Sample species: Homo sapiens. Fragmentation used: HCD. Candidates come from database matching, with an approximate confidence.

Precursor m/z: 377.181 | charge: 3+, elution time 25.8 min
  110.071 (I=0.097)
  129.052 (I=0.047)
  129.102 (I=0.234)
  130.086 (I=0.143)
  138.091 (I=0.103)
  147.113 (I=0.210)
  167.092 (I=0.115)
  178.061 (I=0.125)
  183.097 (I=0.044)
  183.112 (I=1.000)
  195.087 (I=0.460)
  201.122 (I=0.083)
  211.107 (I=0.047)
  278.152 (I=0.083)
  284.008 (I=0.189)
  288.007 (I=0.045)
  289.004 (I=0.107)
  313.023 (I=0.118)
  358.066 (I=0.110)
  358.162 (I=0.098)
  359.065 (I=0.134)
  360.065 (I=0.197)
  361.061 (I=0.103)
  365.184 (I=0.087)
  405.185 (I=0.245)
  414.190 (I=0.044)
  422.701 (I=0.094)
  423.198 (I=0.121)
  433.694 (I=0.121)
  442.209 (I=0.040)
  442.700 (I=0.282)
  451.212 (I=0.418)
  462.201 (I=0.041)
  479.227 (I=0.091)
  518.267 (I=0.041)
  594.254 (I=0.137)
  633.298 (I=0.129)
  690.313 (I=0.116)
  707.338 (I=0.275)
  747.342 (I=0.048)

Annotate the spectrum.
147.113 -> y1 +K | 278.152 -> y2 +M | 365.184 -> y3 +S | 183.097 -> y3++ | 479.227 -> y4 +N | 594.254 -> y5 +D | 707.338 -> y6 +I | 422.701 -> y7++ +H | 451.212 -> y8++ +G | 423.198 -> b4 | 129.102 -> y1-H2O | 130.086 -> y1-NH3 | 462.201 -> y4-NH3 | 690.313 -> y6-NH3 | 414.190 -> y7-NH3++ | 442.209 -> y8-H2O++ | 442.700 -> y8-NH3++ | 211.107 -> b2-H2O | 405.185 -> b4-H2O | 518.267 -> b5-H2O | 633.298 -> b6-H2O | 747.342 -> b7-H2O | 201.122 -> a2 | 167.092 -> int(GH-CO) | 195.087 -> int(GH) | 110.071 -> imm H

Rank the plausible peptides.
{"EVGHIDNSMK": "99%"}